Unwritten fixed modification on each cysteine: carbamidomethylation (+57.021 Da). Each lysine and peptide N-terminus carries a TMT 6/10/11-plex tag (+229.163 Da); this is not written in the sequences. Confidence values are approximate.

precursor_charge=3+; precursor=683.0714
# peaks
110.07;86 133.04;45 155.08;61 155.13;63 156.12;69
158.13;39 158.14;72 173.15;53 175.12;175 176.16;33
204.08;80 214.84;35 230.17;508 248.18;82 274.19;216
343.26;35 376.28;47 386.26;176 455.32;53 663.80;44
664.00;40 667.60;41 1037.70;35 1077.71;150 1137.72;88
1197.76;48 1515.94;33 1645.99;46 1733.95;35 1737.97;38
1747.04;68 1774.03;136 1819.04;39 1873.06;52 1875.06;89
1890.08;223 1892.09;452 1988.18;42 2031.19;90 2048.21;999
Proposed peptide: LAKEKEEEEVR [90%]
Mods: only the fixed ones | Precursor error: -0.3 ppm | Source protein: DnaJ homolog subfamily C member 2 (DNAJC2, Q99543) | Location: 322-332 | Taxon: Homo sapiens | Measured neutral mass: 2046.192 Da
Ion assignments: 175.12 -> y1 | 230.17 -> cleaved tag | 274.19 -> y2 | 343.26 -> b1 | 1515.94 -> b7 | 1774.03 -> b9

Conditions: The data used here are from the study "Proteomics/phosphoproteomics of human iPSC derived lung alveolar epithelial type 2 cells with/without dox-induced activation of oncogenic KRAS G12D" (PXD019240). The sample derives from Homo sapiens. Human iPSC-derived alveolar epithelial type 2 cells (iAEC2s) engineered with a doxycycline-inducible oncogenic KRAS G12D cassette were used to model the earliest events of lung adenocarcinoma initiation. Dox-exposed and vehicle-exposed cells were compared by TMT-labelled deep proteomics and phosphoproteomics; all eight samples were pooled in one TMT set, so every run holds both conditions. Sample details: strain: iPSC line with NKX2-1 GFP and SFTPC tdTomato reporters; material: iPSC-derived alveolar epithelial type 2 cells; genotype: doxycycline-inducible KRAS G12D in AAVS1; extract: whole proteome; tmt mix: doxycycline vs vehicle. The protease here was trypsin. Analysis was carried out on Q Exactive HF-X. Charge deconvolution was applied to those fragments whose charge was readable.